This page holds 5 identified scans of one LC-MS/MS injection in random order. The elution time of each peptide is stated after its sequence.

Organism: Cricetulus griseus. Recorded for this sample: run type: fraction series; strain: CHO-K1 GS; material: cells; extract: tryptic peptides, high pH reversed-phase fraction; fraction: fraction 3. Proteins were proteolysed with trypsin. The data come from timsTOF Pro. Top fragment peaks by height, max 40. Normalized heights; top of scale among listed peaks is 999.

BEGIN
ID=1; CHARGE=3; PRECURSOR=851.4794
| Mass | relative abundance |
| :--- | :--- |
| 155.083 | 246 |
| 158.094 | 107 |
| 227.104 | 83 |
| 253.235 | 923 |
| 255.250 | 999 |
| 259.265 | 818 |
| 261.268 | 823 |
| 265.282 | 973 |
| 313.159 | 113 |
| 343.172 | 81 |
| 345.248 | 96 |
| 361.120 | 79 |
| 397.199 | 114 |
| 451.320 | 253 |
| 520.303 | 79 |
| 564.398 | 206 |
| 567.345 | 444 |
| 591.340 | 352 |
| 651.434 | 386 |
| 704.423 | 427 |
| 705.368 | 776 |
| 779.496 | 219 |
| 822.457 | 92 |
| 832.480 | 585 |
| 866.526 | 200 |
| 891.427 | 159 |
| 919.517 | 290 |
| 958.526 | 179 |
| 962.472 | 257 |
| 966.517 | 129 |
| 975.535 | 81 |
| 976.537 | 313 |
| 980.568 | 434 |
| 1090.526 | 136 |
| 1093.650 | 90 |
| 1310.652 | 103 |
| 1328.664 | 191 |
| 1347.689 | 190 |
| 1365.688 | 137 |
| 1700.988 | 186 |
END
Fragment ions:
- 451.320: y1
- 520.303: b2
- 564.398: y2
- 591.340: b3
- 651.434: y3
- 704.423: b4
- 779.496: y4
- 832.480: b5
- 866.526: y5
- 919.517: b6
- 958.526: b7-H2O
- 976.537: b7
- 980.568: y6
- 1093.650: y7
- 1328.664: b11-H2O
Suggested sequence: (+304.21)-TNAIQSGPEGSLINSQSLK(+304.21) (high)
Likely also present: (+304.21)-YVPGTSGPSNTVQAADPFTGAGR, charge 3, m/z 852.10; its peaks: b2 567.345, y7 705.368, y9 891.427, y10 962.472, b7 966.517, y11 1090.526, b11 1365.688
Recorded at 111.4 min

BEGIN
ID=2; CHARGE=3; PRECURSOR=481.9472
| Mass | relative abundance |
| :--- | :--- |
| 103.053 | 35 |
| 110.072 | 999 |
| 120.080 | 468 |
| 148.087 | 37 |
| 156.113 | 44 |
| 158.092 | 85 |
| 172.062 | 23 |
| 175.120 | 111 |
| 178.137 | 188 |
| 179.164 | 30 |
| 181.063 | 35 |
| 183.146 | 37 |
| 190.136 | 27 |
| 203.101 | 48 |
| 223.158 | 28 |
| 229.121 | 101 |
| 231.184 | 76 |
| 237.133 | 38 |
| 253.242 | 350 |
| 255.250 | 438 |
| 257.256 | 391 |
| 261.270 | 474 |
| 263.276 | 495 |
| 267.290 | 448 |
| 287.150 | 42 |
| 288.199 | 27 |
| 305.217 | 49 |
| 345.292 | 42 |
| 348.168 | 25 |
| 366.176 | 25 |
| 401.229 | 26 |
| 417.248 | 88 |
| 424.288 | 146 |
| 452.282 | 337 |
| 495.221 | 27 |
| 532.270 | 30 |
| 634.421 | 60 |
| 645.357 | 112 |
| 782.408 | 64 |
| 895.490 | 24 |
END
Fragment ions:
- 110.072: imm H
- 120.080: imm F
- 158.092: y1-NH3
- 175.120: y1
- 288.199: y2
- 366.176: int. HLD
- 417.248: y3
- 424.288: a1
- 452.282: b1
- 495.221: int. HLDE
- 532.270: y4
- 634.421: a3
- 645.357: y5
- 782.408: y6
- 895.490: y7
Suggested sequence: (+304.21)-FPLHLDEIR (high)
Recorded at 114.7 min

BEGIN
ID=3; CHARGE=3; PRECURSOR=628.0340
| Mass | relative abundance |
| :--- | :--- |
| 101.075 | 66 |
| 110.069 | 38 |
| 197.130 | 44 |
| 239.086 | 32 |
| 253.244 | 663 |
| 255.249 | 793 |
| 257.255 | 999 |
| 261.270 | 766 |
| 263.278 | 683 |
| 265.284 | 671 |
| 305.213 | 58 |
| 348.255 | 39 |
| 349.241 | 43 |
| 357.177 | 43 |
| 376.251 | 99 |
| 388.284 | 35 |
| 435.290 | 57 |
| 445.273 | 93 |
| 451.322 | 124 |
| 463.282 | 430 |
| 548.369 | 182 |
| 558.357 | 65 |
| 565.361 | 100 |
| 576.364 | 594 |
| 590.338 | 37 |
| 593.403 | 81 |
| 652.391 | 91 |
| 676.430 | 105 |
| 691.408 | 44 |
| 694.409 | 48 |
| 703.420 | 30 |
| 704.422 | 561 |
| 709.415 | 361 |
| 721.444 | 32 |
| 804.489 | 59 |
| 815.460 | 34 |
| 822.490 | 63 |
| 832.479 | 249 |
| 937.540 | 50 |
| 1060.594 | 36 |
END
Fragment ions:
- 305.213: intact tag
- 348.255: a1
- 357.177: int. QLD
- 376.251: b1
- 435.290: a2
- 445.273: b2-H2O
- 451.322: y1
- 463.282: b2
- 548.369: a3
- 558.357: b3-H2O
- 565.361: y2
- 576.364: b3
- 652.391: y3
- 676.430: a4
- 691.408: y4-H2O
- 704.422: b4
- 709.415: y4
- 804.489: y5-H2O
- 815.460: b5-NH3
- 822.490: y5
- 832.479: b5
- 937.540: y6
- 1060.594: b7
Suggested sequence: (+304.21)-ASLQQLDLGSNK(+304.21) (high)
Recorded at 104.6 min

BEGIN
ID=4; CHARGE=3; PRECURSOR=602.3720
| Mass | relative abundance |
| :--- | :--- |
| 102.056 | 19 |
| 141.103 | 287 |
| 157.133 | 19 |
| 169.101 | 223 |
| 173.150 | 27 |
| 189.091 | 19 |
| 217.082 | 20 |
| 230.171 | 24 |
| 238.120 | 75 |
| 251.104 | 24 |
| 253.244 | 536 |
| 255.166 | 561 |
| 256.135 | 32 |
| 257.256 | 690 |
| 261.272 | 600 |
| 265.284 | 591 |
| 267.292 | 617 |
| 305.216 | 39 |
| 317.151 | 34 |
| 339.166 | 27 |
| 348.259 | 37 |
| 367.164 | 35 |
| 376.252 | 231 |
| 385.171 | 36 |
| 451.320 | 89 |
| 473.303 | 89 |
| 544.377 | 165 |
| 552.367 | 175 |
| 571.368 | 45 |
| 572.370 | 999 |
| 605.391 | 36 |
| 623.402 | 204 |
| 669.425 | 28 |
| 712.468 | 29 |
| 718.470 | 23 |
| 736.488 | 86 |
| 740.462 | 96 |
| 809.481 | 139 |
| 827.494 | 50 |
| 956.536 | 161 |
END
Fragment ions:
- 102.056: imm E
- 305.216: intact tag
- 348.259: a1
- 376.252: b1
- 385.171: int. PASE
- 451.320: y1
- 473.303: b2
- 544.377: a3
- 552.367: y2
- 572.370: b3
- 605.391: y3-H2O
- 623.402: y3
- 669.425: b4
- 712.468: a5
- 736.488: y4
- 740.462: b5
- 809.481: b6-H2O
- 827.494: b6
- 956.536: b7
Suggested sequence: (+304.21)-APVPASELLATK(+304.21) (high)
Recorded at 117.7 min

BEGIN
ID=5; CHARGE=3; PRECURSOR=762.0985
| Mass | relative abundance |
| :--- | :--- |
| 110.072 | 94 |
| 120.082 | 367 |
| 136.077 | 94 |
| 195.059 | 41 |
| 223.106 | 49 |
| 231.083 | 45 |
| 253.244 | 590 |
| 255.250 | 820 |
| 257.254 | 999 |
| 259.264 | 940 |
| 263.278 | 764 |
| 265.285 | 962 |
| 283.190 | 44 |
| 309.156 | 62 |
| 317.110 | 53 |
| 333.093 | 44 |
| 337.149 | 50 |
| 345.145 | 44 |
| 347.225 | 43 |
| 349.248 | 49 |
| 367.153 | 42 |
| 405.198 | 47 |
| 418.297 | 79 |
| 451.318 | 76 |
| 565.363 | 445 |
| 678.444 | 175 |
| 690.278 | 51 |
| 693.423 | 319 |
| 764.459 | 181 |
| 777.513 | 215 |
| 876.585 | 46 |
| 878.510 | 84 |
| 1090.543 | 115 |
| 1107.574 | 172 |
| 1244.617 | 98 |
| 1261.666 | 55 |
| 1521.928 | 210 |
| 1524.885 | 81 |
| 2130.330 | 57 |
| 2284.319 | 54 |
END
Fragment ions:
- 120.082: imm F
- 418.297: b1
- 451.318: y1
- 565.363: b2
- 678.444: y3
- 693.423: b3
- 764.459: b4
- 777.513: y4
- 876.585: y5
- 878.510: b5
- 1090.543: b7-NH3
- 1107.574: b7
Suggested sequence: (+304.21)-IFQANNDATEVVLNK(+304.21) (high)
Recorded at 127.6 min